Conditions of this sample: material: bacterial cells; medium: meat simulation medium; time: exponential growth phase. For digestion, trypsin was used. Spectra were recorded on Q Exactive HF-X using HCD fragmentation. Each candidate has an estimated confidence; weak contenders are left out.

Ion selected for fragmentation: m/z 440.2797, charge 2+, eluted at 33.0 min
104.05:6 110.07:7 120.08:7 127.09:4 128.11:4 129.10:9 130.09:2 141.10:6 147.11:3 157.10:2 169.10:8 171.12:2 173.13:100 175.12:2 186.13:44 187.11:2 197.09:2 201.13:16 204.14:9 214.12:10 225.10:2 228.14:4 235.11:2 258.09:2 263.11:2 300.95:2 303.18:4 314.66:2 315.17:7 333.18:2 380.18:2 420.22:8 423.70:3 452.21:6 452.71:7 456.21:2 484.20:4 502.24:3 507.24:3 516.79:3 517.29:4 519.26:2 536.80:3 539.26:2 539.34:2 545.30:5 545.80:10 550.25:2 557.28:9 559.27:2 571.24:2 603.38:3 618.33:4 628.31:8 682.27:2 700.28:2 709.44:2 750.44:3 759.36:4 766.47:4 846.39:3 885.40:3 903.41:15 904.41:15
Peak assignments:
- 110.07: H immonium
- 129.10: y1-18
- 130.09: y1-17
- 147.11: y1
- 171.12: b2
- 228.14: b3
- 539.34: y5
- 709.44: y7
- 766.47: y8
Assignment: LGGLGVVHK (90%)
Modifications: none; Calculated mass: 878.5338 Da; Mass error: +12.6 ppm; Matched intensity: 8%; Bonds covered: 5 of 8; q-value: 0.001; Precursor neutral mass: 878.545 Da; Stretches of unproven order: G5-H8
Probable second peptide in the scan: SLNVGSMAHSEGK (3+, m/z 439.55): b2 201.13, y2 204.14, b3 315.17, y3 333.18, y4 420.22, y5 557.28, y6 628.31, y7 759.36, y8 846.39, y9 903.41